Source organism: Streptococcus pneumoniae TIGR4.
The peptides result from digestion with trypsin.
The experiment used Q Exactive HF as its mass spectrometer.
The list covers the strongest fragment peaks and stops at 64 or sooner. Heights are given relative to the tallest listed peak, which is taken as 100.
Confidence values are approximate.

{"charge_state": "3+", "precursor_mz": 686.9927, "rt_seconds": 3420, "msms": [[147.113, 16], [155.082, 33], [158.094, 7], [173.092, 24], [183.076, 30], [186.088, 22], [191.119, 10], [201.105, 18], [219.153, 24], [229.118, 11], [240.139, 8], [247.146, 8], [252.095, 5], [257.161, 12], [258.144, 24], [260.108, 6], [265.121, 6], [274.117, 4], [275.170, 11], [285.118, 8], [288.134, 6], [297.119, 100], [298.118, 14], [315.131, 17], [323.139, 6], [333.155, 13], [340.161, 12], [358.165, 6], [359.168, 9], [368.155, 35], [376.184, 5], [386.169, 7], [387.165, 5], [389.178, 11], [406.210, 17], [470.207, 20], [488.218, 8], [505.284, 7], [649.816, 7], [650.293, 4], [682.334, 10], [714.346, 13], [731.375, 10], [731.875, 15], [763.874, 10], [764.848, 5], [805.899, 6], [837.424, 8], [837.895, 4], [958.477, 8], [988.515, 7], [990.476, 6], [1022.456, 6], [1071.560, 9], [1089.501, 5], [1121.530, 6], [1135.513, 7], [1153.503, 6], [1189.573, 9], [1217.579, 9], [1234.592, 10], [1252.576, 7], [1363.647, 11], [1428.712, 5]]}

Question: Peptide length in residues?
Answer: Number of residues: 17.

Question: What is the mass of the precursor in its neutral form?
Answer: M = (m/z − 1.00728) × 3 = 2057.956 Da.

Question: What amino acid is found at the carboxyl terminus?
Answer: The residue is lysine (K).

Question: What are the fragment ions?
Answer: 147.113 is y1+; 158.094 is int. AN-CO; 173.092 is a2+; 183.076 is b2-H2O+; 186.088 is int. AN; 229.118 is int. VE; 247.146 is int. FV; 257.161 is y2-H2O+; 258.144 is y2-NH3+; 260.108 is int. MQ; 275.170 is y2+; 297.119 is b3-H2O+; 315.131 is b3+; 333.155 is int. NAF; 368.155 is b4-H2O+; 386.169 is b4+; 389.178 is y3-NH3+; 406.210 is y3+; 488.218 is int. EVMQ; 505.284 is y4+; 649.816 is y10++; 682.334 is y11-CH4SO++; 714.346 is y11++; 731.375 is y6+; 731.875 is y12-CH4SO++; 763.874 is y12++; 988.515 is y8+; 1071.560 is y9-CH4SO+

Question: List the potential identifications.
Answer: EANAFVEYM(ox)TRPEVMQK
How sure: 99%

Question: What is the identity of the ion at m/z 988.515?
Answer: The ion y8+ accounts for m/z 988.515: the last 8 residues (TRPEVMQK), charge 1+.